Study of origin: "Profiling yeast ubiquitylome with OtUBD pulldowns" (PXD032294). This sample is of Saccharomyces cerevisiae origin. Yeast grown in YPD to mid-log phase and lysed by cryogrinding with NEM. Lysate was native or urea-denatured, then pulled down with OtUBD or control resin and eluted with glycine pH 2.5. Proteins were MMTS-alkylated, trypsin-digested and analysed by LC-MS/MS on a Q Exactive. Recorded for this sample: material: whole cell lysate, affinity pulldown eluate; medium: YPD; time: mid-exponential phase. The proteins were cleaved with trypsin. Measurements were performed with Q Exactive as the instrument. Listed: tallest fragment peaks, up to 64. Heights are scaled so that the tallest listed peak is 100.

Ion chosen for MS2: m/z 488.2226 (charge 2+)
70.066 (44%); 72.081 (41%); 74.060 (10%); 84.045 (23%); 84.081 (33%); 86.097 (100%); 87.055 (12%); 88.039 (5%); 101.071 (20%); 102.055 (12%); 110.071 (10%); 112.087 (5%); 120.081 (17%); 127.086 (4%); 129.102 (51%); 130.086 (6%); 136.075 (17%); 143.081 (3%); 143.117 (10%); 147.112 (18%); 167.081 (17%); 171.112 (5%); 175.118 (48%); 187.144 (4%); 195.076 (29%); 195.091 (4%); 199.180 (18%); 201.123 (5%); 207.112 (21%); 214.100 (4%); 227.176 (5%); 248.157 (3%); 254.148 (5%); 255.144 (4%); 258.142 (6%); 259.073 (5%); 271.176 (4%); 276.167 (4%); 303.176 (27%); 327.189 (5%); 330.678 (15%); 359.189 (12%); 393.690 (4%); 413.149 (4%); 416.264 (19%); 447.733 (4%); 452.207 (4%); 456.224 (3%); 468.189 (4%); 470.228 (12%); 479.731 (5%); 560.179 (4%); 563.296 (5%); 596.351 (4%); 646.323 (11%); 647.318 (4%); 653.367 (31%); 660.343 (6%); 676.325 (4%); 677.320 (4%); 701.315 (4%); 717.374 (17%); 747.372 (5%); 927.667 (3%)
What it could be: {"(-17.03)-QM(+15.99)GPM(+15.99)IQR": "very high"}
Modified residues: cyclisation to pyroglutamate on the N-terminus, oxidation on M2 and oxidation on M5; Mass error: -0.7 ppm; From protein: Mitochondrial protein import protein MAS5 (YDJ1, P25491); Residues: 173-180; Organism: Saccharomyces cerevisiae; Observed mass: 974.431 Da
Ions assigned:
175.12	y1
303.18	y2
416.26	y3
563.30	y4
660.34	y5
330.68	y5++
717.37	y6
359.19	y6++
259.07	b2
413.15	b4
560.18	b5
596.35	y5-CH4SO
653.37	y6-CH4SO
327.19	y6-CH4SO++
195.08	b2-CH4SO
84.05	a1
456.22	p-CH4SO++
70.07	immonium P
86.10	immonium L/I
101.07	immonium Q
112.09	immonium R-NH3